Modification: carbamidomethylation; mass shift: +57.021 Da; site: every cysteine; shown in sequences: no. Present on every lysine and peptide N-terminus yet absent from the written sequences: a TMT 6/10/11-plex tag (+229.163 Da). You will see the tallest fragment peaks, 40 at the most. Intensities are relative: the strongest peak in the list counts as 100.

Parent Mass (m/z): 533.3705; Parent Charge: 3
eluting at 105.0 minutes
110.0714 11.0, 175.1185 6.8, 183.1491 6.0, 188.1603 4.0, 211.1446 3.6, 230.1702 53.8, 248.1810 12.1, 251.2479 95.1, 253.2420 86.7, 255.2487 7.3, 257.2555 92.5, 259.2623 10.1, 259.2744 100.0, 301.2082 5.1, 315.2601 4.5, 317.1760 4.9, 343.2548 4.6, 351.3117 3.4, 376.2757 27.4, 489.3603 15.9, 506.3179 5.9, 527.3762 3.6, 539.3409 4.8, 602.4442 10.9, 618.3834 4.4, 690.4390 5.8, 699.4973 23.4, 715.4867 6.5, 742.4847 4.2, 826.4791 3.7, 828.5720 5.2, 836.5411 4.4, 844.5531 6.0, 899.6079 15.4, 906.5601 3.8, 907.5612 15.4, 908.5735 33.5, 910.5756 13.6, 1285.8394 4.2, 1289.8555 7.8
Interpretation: KGALAPIIK 90%
Modified residues: only the fixed ones
Formula: C67[13C]12H139N14[15N]3O16
Calculated mass: 1597.0899 Da
Error: -0.2 ppm
Bonds covered: 6 of 8
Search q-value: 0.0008
Species: Mytilus galloprovincialis
Peak labels: 230.1702 = cleaved tag, 376.2757 = y1, 699.4973 = y4, 489.3603 = y2, 899.6079 = b5, 602.4442 = y3, 715.4867 = b3, 828.5720 = b4

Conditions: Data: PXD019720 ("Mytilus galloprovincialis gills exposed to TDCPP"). Species: Mytilus galloprovincialis. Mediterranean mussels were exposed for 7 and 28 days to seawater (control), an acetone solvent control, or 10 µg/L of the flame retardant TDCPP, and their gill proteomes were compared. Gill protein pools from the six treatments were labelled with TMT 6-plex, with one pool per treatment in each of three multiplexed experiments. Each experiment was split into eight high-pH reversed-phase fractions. The proteins had been digested by trypsin. Spectra were acquired on LTQ Orbitrap Elite.